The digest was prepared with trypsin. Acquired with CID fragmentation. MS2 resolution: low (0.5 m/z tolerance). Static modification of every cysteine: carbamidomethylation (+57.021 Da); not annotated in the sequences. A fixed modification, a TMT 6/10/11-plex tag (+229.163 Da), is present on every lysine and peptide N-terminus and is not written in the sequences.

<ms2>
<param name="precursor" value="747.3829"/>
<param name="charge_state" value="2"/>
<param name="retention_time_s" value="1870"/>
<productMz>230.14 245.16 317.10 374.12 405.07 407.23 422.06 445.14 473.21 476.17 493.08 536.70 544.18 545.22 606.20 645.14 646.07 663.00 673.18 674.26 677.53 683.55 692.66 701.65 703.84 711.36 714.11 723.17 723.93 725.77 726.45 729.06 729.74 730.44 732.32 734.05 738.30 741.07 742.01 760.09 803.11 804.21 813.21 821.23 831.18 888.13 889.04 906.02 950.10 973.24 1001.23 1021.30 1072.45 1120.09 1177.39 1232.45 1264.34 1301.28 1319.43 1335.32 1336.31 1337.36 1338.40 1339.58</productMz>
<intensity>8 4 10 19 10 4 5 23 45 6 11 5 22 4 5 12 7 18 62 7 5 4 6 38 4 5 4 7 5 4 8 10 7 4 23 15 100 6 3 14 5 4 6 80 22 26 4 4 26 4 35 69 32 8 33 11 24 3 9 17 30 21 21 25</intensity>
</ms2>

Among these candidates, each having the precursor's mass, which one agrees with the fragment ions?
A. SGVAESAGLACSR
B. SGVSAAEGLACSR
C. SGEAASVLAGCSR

Which one? A, SGVAESAGLACSR.

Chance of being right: 99%
Fragment annotation:
422.06: y3
493.08: y4
606.20: y5
663.00: y6
734.05: y7
821.23: y8
950.10: y9
1021.30: y10
1120.09: y11
1177.39: y12
317.10: b1
374.12: b2
473.21: b3
544.18: b4
673.18: b5
760.09: b6
831.18: b7
888.13: b8
1001.23: b9
1072.45: b10
1232.45: b11
1319.43: b12
405.07: y3-NH3
803.11: y8-H2O
813.21: b7-H2O
445.14: a3
732.32: a6
645.14: a5 or y6-H2O
738.30: precursor-H2O++
545.22: b4 isotope
674.26: b5 isotope
889.04: b8 isotope